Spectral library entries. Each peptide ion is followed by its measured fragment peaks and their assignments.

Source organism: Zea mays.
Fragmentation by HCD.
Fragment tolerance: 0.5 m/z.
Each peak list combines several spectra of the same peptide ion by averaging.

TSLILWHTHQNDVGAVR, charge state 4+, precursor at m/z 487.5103
120.19	8	?
129.10	12	?
130.10	15	?
136.09	10	?
141.18	9	?
143.07	18	?
158.11	8	y1-17
159.06	28	immonium W
161.06	37	a2
166.08	8	?
171.09	14	b2-18
173.10	42	y3^2
175.14	37	y1
183.16	14	?
185.12	11	?
189.10	17	b2
195.07	9	?
199.16	51	?
200.24	9	?
201.14	20	?
211.15	9	?
227.16	22	?
234.17	8	?
235.12	15	?
239.13	24	?
240.13	8	?
251.17	12	?
257.18	9	y2-17
272.19	10	?
274.22	12	y2
284.23	20	b3-18
296.19	11	?
314.18	20	?
324.20	27	?
325.28	7	?
340.24	9	?
345.23	8	y3
358.30	8	?
367.32	11	?
381.24	11	?
385.35	11	?
400.34	17	?
402.27	100	y4
403.27	30	y4+i
409.32	13	?
412.26	8	?
420.82	13	?
425.29	8	?
427.32	33	?
428.27	9	?
437.32	12	?
462.56	10	?
479.43	9	?
495.29	9	?
498.44	15	y9^2
501.38	47	y5
502.41	19	y5+i
548.99	19	y10^2
550.08	10	?
551.37	11	?
566.54	12	?
573.27	12	?
574.01	8	?
596.43	9	?
599.60	19	?
600.43	22	?
608.61	38	?
609.44	9	?
616.43	18	y6
617.54	45	y11^2
618.43	11	?
629.75	8	?
650.56	8	?
673.54	8	?
675.44	9	?
692.97	11	?
701.72	21	?
702.46	9	?
710.60	34	y12^2
715.24	9	?
730.44	22	y7
731.41	8	y7+i
733.44	12	?
758.16	10	?
767.20	35	y13^2
768.21	9	?
777.47	10	?
806.55	9	?
814.72	9	?
823.51	10	y14^2 or a7
824.13	16	?
841.43	11	?
858.48	20	y8
859.53	9	y8+i
919.48	13	?
995.55	35	y9
996.56	20	y9+i
1032.53	17	?
1096.58	32	y10
1097.59	19	y10+i
P(correct): 99%

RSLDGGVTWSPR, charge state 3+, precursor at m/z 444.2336
129.50	24	?
130.24	11	?
133.49	13	?
136.07	4	?
140.21	4	?
147.19	8	?
157.13	12	y1-18
158.14	8	?
159.12	25	immonium W
170.09	5	?
171.15	6	?
173.21	8	?
175.19	27	y1
183.23	4	?
185.11	7	?
187.16	14	?
199.21	6	?
212.19	3	?
216.17	3	?
225.14	4	?
226.19	6	b2-18
227.17	6	?
244.22	18	b2
245.14	3	?
255.23	20	y2-17
256.21	6	?
258.14	3	?
260.16	15	?
264.79	10	?
270.39	4	?
272.21	20	y2
288.18	8	?
314.89	4	?
323.37	3	?
324.21	6	?
329.28	6	a3
341.28	4	y3-18
342.23	10	y3-17
357.30	7	b3
358.50	3	?
359.27	61	y3
360.27	8	y3+i
369.34	3	?
375.30	4	?
391.18	5	?
393.88	7	?
400.32	5	?
414.29	4	?
438.39	4	?
455.32	8	b4-17
456.35	3	b4-17+i
466.32	4	?
467.37	3	?
472.34	35	b4
473.35	6	b4+i
484.45	3	?
485.40	4	?
512.37	3	?
513.39	12	?
515.33	5	?
527.39	7	y4-18
528.40	4	?
529.39	15	b5
533.38	14	?
541.35	4	?
545.38	62	y4
546.36	12	y4+i
558.39	27	?
559.43	6	?
568.36	5	?
569.39	6	?
585.53	4	?
586.39	100	b6
587.35	22	b6+i
588.35	3	?
601.40	4	?
602.39	6	?
616.47	12	?
627.41	4	?
628.39	6	y5-18
629.36	3	?
632.45	12	?
639.44	4	?
640.40	6	?
644.49	21	?
645.50	4	?
646.43	62	y5
647.39	16	y5+i
656.47	4	?
657.49	65	?
658.47	14	?
685.49	30	b7
686.49	6	b7+i
687.48	4	?
731.52	7	?
742.44	6	?
758.51	6	?
759.48	4	?
768.51	8	?
786.47	7	b8
P(correct): 99%

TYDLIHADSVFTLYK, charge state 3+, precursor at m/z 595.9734
129.38	18	?
130.12	8	y1-17
135.08	4	?
136.01	46	immonium Y
137.21	5	?
147.14	16	y1
159.05	5	?
166.09	5	?
174.12	7	?
175.10	4	?
181.13	4	?
185.20	4	?
187.15	4	?
192.17	11	?
193.13	8	?
199.18	4	?
201.12	13	?
209.09	15	?
219.22	8	?
229.20	10	?
231.23	4	?
237.14	100	a2
238.08	10	?
249.14	4	?
251.18	9	?
260.20	5	?
265.19	6	b2
279.16	7	?
310.24	21	y2
311.30	4	?
324.30	4	?
338.23	7	?
362.20	4	b3-18
364.32	7	?
375.22	4	?
380.15	7	b3
392.23	6	?
423.25	10	y3
435.29	4	?
451.34	8	?
468.35	4	?
479.28	9	?
490.39	5	?
499.92	4	?
524.37	10	y4
525.54	5	?
541.45	4	?
550.41	10	?
551.52	4	?
560.43	5	?
574.41	5	?
578.38	4	?
579.43	8	?
582.06	4	?
585.32	4	?
590.25	4	?
591.01	50	y10^2
592.14	5	?
642.42	4	?
645.40	5	?
647.60	12	y11^2
650.42	6	?
665.54	6	?
671.47	10	y5
687.40	4	?
690.52	4	?
704.03	9	y12^2
721.52	5	?
734.48	5	?
735.53	11	?
736.53	4	?
740.46	5	?
752.56	7	?
758.51	5	?
761.65	29	y13^2
762.61	5	?
768.75	5	?
770.57	4	y6
792.32	4	?
833.49	9	?
834.53	5	?
843.23	13	y14^2
851.61	8	?
853.61	5	?
857.56	8	y7
871.57	7	?
949.55	5	?
972.57	16	y8
973.55	6	y8+i
998.62	6	?
1016.60	4	b9
1043.64	32	y9
1044.57	7	y9+i
1081.60	7	?
1099.61	5	?
1120.69	13	?
1121.78	4	?
1180.69	20	y10
1181.77	7	y10+i
1194.69	4	?
P(correct): 99%